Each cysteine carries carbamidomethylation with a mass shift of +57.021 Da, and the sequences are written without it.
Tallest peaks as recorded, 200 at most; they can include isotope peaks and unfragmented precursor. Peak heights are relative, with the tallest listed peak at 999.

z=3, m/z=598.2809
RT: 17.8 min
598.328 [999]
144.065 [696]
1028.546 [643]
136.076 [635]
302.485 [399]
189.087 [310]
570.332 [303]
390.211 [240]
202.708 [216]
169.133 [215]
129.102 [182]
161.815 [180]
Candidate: DTYM(+15.99)THPVSNQLSQR
How sure: possible, 60%
Neutral mass: 1791.821 Da
Ions assigned: y9 1028.55, imm(Y) 136.08, a2 189.09, y3 390.21

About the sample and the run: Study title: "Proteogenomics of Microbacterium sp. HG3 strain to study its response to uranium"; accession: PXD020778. Biological source: Microbacterium sp. Conditions of this sample: strain: HG3. Digest: trypsin. The data come from Q Exactive HF.